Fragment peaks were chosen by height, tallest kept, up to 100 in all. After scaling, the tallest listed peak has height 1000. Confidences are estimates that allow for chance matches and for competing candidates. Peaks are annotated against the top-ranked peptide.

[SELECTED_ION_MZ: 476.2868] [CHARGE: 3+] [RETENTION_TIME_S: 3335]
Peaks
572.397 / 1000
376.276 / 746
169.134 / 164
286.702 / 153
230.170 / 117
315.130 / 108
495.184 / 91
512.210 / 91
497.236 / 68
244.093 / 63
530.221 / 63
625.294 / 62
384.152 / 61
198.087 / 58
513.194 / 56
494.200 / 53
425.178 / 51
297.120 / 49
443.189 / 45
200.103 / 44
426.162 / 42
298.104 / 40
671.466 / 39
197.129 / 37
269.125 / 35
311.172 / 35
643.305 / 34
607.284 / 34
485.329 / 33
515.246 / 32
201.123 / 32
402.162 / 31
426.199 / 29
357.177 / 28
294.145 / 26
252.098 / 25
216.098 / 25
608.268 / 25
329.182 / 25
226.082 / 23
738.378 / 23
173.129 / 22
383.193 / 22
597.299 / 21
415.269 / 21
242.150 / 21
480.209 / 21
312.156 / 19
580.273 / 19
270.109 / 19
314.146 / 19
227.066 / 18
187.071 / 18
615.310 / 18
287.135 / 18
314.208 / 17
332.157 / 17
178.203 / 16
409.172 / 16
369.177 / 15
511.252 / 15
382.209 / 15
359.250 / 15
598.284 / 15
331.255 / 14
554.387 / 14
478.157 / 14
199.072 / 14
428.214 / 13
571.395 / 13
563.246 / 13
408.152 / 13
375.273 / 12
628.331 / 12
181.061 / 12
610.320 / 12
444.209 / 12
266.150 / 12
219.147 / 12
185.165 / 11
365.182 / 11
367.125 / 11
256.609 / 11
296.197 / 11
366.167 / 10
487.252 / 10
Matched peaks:
376.276 y1 +K[TMT6plex]
572.397 y3 +PV
286.702 y3++
671.466 y4 +V
244.093 b2 +QD
315.130 b3 +A
443.189 b4 +Q
530.221 b5 +S
643.305 b6 +L
359.250 y1-NH3
554.387 y3-H2O
226.082 b2-H2O
227.066 b2-NH3
297.120 b3-H2O
298.104 b3-NH3
425.178 b4-H2O
426.162 b4-NH3
512.210 b5-H2O
513.194 b5-NH3
625.294 b6-H2O
738.378 b7-H2O
216.098 a2
287.135 a3
615.310 a6
169.134 VP-CO internal
173.129 SL-CO internal
187.071 DA internal
197.129 VP internal
200.103 AQ internal
201.123 SL internal
296.197 VPV internal
311.172 QSL-H2O internal
314.208 SLL internal
329.182 QSL internal
402.162 DAQS internal
230.170 cleaved tag
Best match: QDAQSLLVPVK[TMT6plex]
Probability correct: 99%
Modifications: a TMT 6/10/11-plex tag on K11 | Theoretical neutral mass: 1425.8394 Da | Precursor mass error: -0.6 ppm | Explained intensity: 75% | Cleavages seen: 8 of 10 | Source protein: Alpha-aminoadipic semialdehyde synthase, mitochondrial (Aass, Q99K67) | Position in protein: 323-333 | Taxon: Mus musculus | Precursor neutral mass: 1425.839 Da | Order not fixed by the main ion series: Q1-D2, P9-V10

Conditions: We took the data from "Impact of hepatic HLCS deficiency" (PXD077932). Sample from Mus musculus. The sample: run type: fraction series; material: liver; genotype: Hlcs floxed; time: 24 h fasted; tmt mix: eGFP-injected control and iCre-injected Hlcs liver knockout; fraction: 13. Proteins were cut into peptides with trypsin. Spectra were recorded on Orbitrap Fusion Lumos using HCD fragmentation.